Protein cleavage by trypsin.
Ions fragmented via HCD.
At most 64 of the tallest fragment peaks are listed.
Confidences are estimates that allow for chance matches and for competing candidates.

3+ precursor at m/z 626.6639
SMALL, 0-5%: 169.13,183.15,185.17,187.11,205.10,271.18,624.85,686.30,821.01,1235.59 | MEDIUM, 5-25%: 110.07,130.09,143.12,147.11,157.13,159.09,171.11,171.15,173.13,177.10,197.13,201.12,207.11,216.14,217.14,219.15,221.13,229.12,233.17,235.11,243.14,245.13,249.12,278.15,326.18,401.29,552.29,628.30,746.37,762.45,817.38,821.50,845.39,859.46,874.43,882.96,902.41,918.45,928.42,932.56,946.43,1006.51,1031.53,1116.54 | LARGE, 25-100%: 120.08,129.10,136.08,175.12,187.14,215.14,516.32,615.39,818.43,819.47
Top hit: LEGEREMTLGFVDLLR, very strong, 99%
Molecular formula: C82H136N22O26S | Monoisotopic mass: 1876.9717 Da | Mass error: -1.0 ppm | Observed mass: 1876.970 Da
Annotation: 120.08 (imm F), 143.12 (internal LG-CO), 171.11 (internal LG), 175.12 (y(1)), 177.10 (internal GF-CO), 201.12 (internal DL-CO), 205.10 (internal GF), 215.14 (a(2)), 229.12 (internal DL), 243.14 (b(2)), 271.18 (y(2)-NH3), 401.29 (y(3)), 516.32 (y(4)), 615.39 (y(5)), 762.45 (y(6)), 818.43 (y(14)++), 819.47 (y(7)), 845.39 (b(7)), 882.96 (y(15)++), 918.45 (a(8)), 928.42 (b(8)-H2O), 932.56 (y(8)), 946.43 (b(8)), 1116.54 (b(10))